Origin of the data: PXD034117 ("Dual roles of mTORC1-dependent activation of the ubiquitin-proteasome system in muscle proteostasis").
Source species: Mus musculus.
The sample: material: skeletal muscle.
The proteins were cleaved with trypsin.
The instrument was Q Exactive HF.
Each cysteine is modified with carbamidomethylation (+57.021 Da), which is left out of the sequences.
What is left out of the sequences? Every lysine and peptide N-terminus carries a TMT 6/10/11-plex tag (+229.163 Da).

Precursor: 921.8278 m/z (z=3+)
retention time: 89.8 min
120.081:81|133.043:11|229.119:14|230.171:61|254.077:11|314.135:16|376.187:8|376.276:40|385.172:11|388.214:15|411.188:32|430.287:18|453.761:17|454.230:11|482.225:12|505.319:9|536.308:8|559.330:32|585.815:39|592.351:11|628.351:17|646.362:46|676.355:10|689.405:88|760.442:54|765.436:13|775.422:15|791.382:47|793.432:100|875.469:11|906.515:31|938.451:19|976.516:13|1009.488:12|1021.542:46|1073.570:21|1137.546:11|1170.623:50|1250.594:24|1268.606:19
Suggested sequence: SLESFLDCSLVLPPTDAPSEK
Confidence in the match: 0.99
Not ruled out: none
PTMs: only the fixed ones
Elemental formula: C117[13C]8H201N25[15N]2O40S
Calculated monoisotopic mass: 2762.4454 Da
Error: +5.8 ppm
Backbone bonds with an ion: 16 of 20
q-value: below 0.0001
Protein: Band 3 anion transport protein (Slc4a1, P04919)
Species: Mus musculus
Neutral mass: 2762.462 Da
Order not shown by the fragments: S1-L2, C8-S9, L10-L12
Peak annotations:
* 376.276 = y1
* 505.319 = y2
* 592.351 = y3
* 689.405 = y4
* 760.442 = y5
* 875.469 = y6
* 976.516 = y7
* 1073.570 = y8
* 1170.623 = y9
* 585.815 = y9++
* 430.287 = b2
* 559.330 = b3
* 646.362 = b4
* 793.432 = b5
* 906.515 = b6
* 1021.542 = b7
* 1268.606 = b9
* 628.351 = b4-H2O
* 775.422 = b5-H2O
* 1250.594 = b9-H2O
* 765.436 = a5
* 229.119 = internal-LD
* 314.135 = internal-PTD
* 376.187 = internal-FLD
* 385.172 = internal-PTDA
* 411.188 = internal-PPTD
* 482.225 = internal-PPTDA
* 120.081 = F immonium
* 133.043 = C(cam) immonium
* 230.171 = cleaved tag